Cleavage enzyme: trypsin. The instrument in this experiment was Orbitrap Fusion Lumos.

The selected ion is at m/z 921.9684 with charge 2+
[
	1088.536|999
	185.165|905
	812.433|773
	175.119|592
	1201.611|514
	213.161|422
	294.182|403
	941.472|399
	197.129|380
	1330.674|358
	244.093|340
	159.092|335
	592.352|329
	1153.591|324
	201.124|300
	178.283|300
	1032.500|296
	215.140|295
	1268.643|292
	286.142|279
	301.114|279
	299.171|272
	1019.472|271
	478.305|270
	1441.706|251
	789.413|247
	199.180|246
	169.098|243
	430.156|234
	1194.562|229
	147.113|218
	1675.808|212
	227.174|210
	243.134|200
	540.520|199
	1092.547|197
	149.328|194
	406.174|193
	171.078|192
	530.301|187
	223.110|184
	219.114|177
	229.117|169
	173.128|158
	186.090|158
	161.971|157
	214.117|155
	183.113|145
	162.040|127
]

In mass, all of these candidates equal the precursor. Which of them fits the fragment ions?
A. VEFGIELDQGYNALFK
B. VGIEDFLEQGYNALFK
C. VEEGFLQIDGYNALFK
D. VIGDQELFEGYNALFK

Answer D: VIGDQELFEGYNALFK. In terms of matched b and y ions, the counts are 7 for A, 6 for B, 7 for C and 10 for D.

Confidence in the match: 99%
What each peak is:
y1 147.11
a2 185.17
b2 213.16
int IGD 286.14
y2 294.18
int NAL 299.17
int GDQ 301.11
int GYNA 406.17
int GDQE 430.16
y4 478.31
y5 592.35
y7 812.43
y8 941.47
b10 1088.54
y10 1201.61
y11 1330.67
y12-NH3 1441.71